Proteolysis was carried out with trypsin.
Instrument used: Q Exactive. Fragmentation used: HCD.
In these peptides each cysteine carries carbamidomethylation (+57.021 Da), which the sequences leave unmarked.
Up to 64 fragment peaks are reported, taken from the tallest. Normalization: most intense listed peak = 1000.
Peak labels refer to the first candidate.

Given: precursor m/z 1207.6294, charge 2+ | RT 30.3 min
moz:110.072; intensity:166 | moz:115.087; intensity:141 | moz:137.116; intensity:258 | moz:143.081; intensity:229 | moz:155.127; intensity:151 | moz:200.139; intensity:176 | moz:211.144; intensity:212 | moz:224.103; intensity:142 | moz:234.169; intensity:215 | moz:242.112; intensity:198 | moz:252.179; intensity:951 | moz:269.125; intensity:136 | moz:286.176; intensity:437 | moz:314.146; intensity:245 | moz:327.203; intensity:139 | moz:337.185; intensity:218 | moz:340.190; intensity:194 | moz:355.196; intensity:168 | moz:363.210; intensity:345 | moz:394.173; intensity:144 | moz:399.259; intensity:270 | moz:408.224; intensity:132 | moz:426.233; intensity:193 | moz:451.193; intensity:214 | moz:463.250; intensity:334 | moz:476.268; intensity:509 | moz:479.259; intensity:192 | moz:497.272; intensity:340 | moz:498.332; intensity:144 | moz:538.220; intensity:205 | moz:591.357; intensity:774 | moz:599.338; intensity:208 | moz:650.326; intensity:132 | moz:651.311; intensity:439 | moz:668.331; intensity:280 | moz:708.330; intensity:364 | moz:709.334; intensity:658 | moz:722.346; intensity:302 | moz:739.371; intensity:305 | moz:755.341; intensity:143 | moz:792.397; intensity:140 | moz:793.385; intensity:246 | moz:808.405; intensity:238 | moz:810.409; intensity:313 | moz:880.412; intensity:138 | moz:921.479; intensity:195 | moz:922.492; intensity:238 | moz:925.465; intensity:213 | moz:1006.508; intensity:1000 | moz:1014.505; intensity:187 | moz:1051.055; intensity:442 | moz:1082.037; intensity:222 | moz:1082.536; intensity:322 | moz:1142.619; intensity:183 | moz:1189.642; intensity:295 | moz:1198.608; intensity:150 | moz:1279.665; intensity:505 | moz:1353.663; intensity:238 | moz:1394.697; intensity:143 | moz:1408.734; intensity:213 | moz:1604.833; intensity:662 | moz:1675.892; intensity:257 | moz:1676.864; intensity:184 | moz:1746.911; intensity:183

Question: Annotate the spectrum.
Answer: 155.127 -> y1 +K[+8.0142], 252.179 -> y2 +P, 591.357 -> y5 +PLE, 1006.508 -> y9, 1142.619 -> y10 +K[+8.0142], 1279.665 -> y11 +H, 1394.697 -> y12 +D, 1604.833 -> y14 +PI, 1675.892 -> y15 +A, 1746.911 -> y16 +A, 1051.055 -> y20^2, 143.081 -> b2 +AA, 314.146 -> b4 +GN, 668.331 -> b8, 739.371 -> b9 +A, 810.409 -> b10 +A, 1408.734 -> b15, 1082.037 -> b22^2, 137.116 -> y1-H2O, 234.169 -> y2-H2O, 363.210 -> y3-H2O, 394.173 -> b5-NH3, 451.193 -> b6-NH3, 538.220 -> b7-NH3, 650.326 -> b8-H2O, 651.311 -> b8-NH3, 722.346 -> b9-NH3, 792.397 -> b10-H2O, 793.385 -> b10-NH3, 115.087 -> a2, 1198.608 -> parent-H2O^2, 211.144 -> internal PI, 224.103 -> internal PGS-H2O, 242.112 -> internal PGS, 269.125 -> internal GNP, 355.196 -> internal PGSL, 426.233 -> internal PGSLA, 497.272 -> internal PGSLAA, 599.338 -> internal PIDHK[+8.0142], 110.072 -> Imm-H, 1082.536 -> b22^2+i

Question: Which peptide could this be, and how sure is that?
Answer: AAGNPGSLAAPIDHK[+8.0142]PCSAPLEPK[+8.0142]
Reliability: 0.99